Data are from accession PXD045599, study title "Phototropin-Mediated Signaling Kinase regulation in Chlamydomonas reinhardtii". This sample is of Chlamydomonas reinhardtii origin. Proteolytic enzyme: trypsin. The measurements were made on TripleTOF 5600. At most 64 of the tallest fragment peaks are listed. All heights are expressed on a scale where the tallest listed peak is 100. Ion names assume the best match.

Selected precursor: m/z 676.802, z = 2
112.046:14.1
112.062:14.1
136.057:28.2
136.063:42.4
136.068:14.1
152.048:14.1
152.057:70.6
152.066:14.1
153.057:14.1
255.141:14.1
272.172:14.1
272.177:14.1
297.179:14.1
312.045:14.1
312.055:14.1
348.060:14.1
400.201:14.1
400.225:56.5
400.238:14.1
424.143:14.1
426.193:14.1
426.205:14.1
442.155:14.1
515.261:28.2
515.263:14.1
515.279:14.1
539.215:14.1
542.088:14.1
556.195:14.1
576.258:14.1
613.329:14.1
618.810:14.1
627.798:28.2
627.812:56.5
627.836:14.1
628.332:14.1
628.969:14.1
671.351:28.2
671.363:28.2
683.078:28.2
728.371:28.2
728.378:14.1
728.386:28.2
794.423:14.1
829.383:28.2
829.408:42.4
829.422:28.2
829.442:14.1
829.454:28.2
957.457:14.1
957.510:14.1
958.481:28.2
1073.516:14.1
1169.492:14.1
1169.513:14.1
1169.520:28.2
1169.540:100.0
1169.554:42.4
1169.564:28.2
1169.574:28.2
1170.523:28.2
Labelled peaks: y2 at 272.172, y4 at 400.225, y5 at 515.261, y7 at 671.351, y8 at 728.371, y9 at 829.422, y11 at 957.457, y2-17 at 255.141, b5-98 at 426.193, precursor-98^2 at 627.812
Putative peptide: IS[Phospho]DGATGGVDGAPR [0.98]
Protein match: HTH HARE-type domain-containing protein (CHLRE_02g146150v5, A0A2K3E3Q9)
Residues: 1033-1046
Taxon: Chlamydomonas reinhardtii
Precursor neutral mass: 1351.589 Da